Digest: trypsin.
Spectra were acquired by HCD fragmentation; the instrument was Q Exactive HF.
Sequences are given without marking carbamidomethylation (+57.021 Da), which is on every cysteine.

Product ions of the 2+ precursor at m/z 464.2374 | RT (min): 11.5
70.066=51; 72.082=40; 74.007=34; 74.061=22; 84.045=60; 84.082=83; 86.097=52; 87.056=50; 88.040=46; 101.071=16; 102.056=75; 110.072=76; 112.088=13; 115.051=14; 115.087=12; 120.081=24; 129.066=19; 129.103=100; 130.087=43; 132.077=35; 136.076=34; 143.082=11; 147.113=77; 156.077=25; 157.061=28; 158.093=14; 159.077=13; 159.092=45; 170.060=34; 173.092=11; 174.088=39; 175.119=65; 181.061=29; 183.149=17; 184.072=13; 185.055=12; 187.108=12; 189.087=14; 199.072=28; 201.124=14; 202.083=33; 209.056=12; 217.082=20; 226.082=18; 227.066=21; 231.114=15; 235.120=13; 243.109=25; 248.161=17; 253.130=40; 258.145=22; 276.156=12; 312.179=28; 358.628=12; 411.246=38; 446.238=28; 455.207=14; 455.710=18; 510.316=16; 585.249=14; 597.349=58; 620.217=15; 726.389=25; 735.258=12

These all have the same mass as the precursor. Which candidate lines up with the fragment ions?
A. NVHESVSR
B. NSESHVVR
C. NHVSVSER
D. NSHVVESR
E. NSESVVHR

Selected: E, NSESVVHR.

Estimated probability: 99%
Marked peaks: [(72.082, "imm V"), (84.045, "imm E-H2O"), (87.056, "a1"), (102.056, "imm E"), (110.072, "imm H"), (112.088, "imm R-NH3"), (158.093, "y1-NH3"), (174.088, "a2"), (175.119, "y1"), (184.072, "b2-H2O"), (185.055, "b2-NH3"), (202.083, "b2"), (312.179, "y2"), (411.246, "y3"), (510.316, "y4"), (597.349, "y5"), (726.389, "y6")]